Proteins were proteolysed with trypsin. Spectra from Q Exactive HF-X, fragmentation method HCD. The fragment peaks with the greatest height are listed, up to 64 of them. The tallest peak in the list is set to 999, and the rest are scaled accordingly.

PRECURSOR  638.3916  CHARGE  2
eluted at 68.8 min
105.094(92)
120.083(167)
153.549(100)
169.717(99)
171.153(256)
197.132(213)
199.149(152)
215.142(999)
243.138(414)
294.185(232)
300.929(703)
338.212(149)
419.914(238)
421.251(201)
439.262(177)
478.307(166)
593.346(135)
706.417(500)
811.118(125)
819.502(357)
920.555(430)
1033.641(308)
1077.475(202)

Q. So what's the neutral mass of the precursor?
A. 1274.769 Da, i.e. (m/z − 1.00728) × 2.

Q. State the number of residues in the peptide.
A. Number of residues: 11.

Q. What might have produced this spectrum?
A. EILTILDLAFK - 99%

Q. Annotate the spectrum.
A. 215.142: a2 | 706.417: y6 | 920.555: y8 | 243.138: b2 | 819.502: y7 | 1033.641: y9 | 294.185: y2 | 439.262: b4-18 | 120.083: F immonium | 478.307: y4 | 338.212: b3-18

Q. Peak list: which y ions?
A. y2, y4, y6, y7, y8 and y9.

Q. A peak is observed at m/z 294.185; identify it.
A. You are looking at y2 at m/z 294.185, which corresponds to the last 2 residues (FK), charge 1+.

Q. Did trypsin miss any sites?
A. None.